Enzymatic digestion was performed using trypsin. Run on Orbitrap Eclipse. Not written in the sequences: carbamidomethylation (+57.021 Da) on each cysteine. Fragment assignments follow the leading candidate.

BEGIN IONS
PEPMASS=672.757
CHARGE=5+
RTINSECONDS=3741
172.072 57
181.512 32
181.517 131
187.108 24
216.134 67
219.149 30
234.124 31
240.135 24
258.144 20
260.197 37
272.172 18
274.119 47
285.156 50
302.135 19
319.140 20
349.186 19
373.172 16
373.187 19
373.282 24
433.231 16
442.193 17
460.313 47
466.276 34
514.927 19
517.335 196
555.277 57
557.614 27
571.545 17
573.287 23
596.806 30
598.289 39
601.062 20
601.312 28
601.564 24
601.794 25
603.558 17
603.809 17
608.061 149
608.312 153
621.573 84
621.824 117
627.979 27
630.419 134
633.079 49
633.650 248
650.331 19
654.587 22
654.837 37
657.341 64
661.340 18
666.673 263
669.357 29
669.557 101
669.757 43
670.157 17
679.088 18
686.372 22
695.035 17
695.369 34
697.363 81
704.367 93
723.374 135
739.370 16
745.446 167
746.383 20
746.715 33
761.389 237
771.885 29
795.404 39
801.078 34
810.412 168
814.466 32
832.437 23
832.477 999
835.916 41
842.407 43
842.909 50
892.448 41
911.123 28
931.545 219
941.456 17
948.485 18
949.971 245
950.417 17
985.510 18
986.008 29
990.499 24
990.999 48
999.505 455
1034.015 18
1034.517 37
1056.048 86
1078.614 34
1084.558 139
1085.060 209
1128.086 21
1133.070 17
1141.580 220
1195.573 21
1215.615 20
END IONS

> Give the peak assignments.
260.197 y2 +IK | 373.282 y3 +I | 460.313 y4 +S | 517.335 y5 +G | 630.419 y6 +L | 745.446 y7 +D | 832.477 y8 +S | 931.545 y9 +V | 466.276 y9^2 | 1078.614 y10 +F | 832.437 y23^3 | 216.134 b2 +SK | 697.363 b7 | 349.186 b7^2 | 433.231 b9^2 +PA | 1195.573 b12 +ESN | 598.289 b12^2 | 771.885 b15^2 +PLH | 514.927 b15^3 | 835.916 b16^2 +Q | 557.614 b16^3 | 949.971 b18^2 +LD | 633.650 b18^3 | 999.505 b19^2 +V | 666.673 b19^3 | 1056.048 b20^2 +I | 704.367 b20^3 | 1084.558 b21^2 +G | 723.374 b21^3 | 1141.580 b22^2 +N | 761.389 b22^3 | 810.412 b23^3 +F | 948.485 b27^3 | 814.466 y8-H2O | 285.156 b3-H2O | 373.172 b4-NH3 | 941.456 b18-NH3^2 | 990.499 b19-H2O^2 | 990.999 b19-NH3^2 | 1133.070 b22-NH3^2 | 669.357 precursor-NH3^5 | 172.072 GN internal | 187.108 VS internal | 240.135 SIG-H2O internal | 258.144 SIG internal | 302.135 VSD internal | 319.140 GNF internal | 669.557 precursor-NH3^5 13C | 669.757 precursor-NH3^5 13C2 | 1085.060 b21^2 13C

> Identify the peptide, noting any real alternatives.
SKSSIGHPAESNPLHQLDVIGNFVSDLGSIIK (prob. 99%)

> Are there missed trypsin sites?
1 missed, following K2.